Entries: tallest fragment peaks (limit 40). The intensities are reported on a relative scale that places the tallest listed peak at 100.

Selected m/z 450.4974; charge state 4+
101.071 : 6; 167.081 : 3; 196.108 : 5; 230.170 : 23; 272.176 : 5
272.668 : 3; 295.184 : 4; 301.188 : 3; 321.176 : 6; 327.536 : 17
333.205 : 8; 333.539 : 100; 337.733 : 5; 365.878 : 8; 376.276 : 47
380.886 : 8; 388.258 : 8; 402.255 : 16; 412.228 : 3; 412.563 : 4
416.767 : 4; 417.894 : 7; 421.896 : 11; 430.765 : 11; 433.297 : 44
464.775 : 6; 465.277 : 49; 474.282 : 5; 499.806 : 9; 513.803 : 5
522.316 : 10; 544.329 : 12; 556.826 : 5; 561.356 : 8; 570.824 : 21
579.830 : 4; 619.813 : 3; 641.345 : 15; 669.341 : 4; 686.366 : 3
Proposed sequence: (tmt)-K(tmt)SEGS(ph)PNQGK(tmt)
Match confidence: 0.99
Error: +0.6 ppm
Cleavages seen: 6 of 9
Source protein: Ribosome-binding protein 1 (Rrbp1, F1M853)
Residues: 611-620
Taxon: Rattus norvegicus
Stretches of unproven order: K1-S2, S5-N7
Fragment annotation:
m/z 101.07: Q immonium
m/z 230.17: cleaved tag
m/z 272.67: y3-NH3++
m/z 337.73: b2++
m/z 376.28: y1
m/z 402.26: b3++
m/z 430.77: b4++
m/z 433.30: y2
m/z 465.28: b5-H3PO4++
m/z 513.80: b6-H3PO4++
m/z 544.33: y3-NH3
m/z 561.36: y3
m/z 570.82: b7-H3PO4++
m/z 619.81: b7++

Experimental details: Sample organism: Rattus norvegicus. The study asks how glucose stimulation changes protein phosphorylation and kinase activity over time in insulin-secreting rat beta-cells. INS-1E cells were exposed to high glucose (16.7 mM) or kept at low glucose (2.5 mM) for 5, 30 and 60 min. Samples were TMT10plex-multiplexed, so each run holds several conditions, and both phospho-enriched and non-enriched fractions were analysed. The sample: strain: INS-1E; material: cell lysate; medium: Krebs-Ringer bicarbonate HEPES buffer; extract: TiO2 phosphopeptide-enriched; multiplexed conditions: high glucose 16.7 mM and low glucose 2.5 mM at 5, 30 and 60 min. The protease here was trypsin. Measurements were performed with LTQ Orbitrap Elite as the instrument.